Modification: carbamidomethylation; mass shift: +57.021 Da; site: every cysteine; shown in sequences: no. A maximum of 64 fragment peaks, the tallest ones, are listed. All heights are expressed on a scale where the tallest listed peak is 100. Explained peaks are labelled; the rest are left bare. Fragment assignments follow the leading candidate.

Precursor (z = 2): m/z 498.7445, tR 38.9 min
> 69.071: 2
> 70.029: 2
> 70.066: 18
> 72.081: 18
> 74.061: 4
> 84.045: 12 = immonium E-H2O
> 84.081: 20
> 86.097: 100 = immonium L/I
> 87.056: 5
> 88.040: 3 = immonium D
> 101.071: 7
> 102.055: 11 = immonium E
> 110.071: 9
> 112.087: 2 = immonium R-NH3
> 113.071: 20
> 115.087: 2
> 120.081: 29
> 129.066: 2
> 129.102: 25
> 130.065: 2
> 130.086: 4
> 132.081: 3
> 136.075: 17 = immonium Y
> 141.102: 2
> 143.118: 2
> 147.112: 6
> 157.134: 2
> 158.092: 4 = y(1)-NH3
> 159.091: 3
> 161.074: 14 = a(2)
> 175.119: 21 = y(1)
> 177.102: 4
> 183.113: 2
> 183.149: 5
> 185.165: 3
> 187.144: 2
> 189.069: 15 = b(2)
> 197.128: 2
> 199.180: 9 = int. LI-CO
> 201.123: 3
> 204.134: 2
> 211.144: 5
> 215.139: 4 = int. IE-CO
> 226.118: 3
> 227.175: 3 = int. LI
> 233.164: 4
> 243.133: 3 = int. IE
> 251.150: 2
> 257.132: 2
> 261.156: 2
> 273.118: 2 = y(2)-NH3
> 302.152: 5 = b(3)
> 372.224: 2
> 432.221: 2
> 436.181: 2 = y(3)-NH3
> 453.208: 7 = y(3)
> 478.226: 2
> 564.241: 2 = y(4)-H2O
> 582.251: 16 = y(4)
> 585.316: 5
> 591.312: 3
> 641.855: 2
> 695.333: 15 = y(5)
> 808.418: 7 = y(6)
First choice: GMLIEYDR
Chance of being right: 0.99
Other possibilities: -
Mods: none; Elemental formula: C43H69N11O14S; Precursor error: -0.2 ppm; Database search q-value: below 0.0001; Protein: Calcineurin-like phosphoesterase domain-containing protein (PHATRDRAFT_48680, B7G833); Position in protein: 425-432; Protein's organism: Phaeodactylum tricornutum; Stretches of unproven order: G1-M2, Y6-D7

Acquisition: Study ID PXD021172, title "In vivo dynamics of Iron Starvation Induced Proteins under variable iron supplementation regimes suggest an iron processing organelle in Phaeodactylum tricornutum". Sample origin: Phaeodactylum tricornutum. Conditions of this sample: material: cells. Cleaved with trypsin. Acquisition instrument: Q Exactive Plus.